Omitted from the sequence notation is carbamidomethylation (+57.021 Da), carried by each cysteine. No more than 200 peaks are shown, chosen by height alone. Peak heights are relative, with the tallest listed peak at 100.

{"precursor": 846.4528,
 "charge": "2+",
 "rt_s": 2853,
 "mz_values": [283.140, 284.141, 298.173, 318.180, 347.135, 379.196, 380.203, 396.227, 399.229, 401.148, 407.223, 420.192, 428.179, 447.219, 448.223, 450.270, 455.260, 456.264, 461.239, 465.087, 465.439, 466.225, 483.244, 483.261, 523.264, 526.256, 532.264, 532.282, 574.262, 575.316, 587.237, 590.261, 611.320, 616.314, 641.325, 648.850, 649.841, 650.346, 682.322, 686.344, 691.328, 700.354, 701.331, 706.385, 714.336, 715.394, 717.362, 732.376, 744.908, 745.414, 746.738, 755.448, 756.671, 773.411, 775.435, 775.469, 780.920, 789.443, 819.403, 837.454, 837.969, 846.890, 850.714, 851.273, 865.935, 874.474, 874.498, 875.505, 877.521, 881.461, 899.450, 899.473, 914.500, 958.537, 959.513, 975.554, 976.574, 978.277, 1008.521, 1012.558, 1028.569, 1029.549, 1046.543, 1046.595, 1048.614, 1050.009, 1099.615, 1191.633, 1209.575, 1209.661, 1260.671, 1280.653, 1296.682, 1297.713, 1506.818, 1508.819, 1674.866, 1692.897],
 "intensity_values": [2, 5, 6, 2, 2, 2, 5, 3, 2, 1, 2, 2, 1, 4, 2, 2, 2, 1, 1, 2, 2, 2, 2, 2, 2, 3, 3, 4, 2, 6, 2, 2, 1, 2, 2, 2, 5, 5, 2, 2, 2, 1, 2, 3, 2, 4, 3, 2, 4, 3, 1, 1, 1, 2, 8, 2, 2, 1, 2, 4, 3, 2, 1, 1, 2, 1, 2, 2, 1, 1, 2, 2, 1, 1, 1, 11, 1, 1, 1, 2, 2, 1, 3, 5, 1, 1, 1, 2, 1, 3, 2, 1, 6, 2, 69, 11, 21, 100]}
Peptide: NAPISYATVSLKENGK
ID confidence: 99%
Close rivals: none
Modifications: none | Chemical formula: C74H122N20O25 | Theoretical neutral mass: 1690.8890 Da | Error: +1.2 ppm | Explained intensity: 39% | Bonds covered: 13 of 15 | Protein: Outer membrane receptor for ferrienterochelin and colicins (SAMN05444388_103236, A0A1M5KW87) | Protein positions: 35-50 | Specificity: one end was not made by the enzyme | Order taken from the database: S10-L11, N14-G15
Peak identities:
283.14	b3
318.18	y3
379.20	b4-NH3
396.23	b4
447.22	y4
448.22	y4+i
461.24	PISY internal
466.23	b5-NH3
483.26	b5
532.28	PISYA internal
575.32	y5
648.85	y12^2
717.36	b7
744.91	y14-H2O^2
745.41	y14-H2O^2+i
773.41	b15^2
775.44	y7
780.92	y15-NH3^2
789.44	y15^2
837.45	prec-H2O^2
874.50	y8
899.47	b9-H2O
958.54	y9-NH3
975.55	y9
1028.57	y10-H2O
1029.55	y10-NH3
1046.60	y10
1191.63	y11-H2O
1209.66	y11
1296.68	y12
1506.82	y14

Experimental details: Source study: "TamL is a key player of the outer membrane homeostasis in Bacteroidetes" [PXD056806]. The biological material was derived from Flavobacterium johnsoniae. Recorded for this sample: medium: CYE medium. Digestion of the proteins employed trypsin. Source instrument: timsTOF Pro.